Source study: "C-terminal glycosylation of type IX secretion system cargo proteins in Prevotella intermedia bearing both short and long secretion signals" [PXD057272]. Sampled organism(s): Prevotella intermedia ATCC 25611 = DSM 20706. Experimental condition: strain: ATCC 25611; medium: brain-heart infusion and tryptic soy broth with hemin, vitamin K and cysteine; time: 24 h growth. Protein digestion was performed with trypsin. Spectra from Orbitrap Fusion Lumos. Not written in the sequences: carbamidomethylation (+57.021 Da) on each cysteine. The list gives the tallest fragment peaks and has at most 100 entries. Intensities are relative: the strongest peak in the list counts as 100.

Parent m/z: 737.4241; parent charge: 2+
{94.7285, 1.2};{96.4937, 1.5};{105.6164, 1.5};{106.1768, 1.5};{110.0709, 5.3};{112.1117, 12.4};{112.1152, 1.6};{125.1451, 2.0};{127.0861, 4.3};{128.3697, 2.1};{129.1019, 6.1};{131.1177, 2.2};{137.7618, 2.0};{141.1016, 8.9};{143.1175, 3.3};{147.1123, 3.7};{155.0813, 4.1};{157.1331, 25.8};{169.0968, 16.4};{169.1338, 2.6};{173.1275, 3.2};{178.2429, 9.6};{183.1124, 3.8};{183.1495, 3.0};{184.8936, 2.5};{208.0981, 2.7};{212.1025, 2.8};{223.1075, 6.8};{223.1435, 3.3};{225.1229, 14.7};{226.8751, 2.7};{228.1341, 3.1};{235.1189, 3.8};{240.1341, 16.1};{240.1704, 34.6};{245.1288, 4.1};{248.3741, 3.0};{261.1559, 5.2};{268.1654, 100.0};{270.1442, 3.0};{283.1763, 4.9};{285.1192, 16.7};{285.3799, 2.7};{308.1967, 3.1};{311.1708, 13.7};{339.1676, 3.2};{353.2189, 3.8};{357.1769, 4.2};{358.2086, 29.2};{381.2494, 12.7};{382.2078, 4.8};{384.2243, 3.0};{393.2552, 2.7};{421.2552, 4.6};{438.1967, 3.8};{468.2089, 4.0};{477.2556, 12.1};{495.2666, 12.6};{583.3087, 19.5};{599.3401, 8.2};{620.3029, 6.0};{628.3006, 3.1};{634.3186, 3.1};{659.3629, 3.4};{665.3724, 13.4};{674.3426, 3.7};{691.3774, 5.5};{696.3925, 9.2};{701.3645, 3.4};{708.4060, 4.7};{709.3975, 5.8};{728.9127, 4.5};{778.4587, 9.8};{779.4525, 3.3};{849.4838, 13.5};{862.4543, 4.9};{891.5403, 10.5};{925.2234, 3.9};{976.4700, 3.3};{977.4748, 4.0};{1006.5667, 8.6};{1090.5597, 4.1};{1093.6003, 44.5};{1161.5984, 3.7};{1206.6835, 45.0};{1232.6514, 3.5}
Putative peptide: [Delta:H(2)C(2)]-IQISDLLGIHPNK, 90%
Modifications: an acetaldehyde adduct on the N-terminus | Theoretical neutral mass: 1472.8351 Da | Error: -1.0 ppm | Matched intensity: 56% | Bond coverage: 10 of 12 | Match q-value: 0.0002 | Residues the ladder does not order: I1-Q2, G8-I9
Peak labels:
110.0709  immonium H
112.1117  a1
129.1019  y1-H2O
147.1123  y1
212.1025  int PN
235.1189  int HP
240.1704  a2
261.1559  y2
268.1654  b2
358.2086  y3
381.2494  b3
421.2552  int LGIH
477.2556  y4-H2O
495.2666  y4
583.3087  b5
659.3629  y12-NH3++
665.3724  y6
696.3925  b6
728.9127  precursor-NH3++
778.4587  y7
891.5403  y8
1006.5667  y9
1093.6003  y10
1206.6835  y11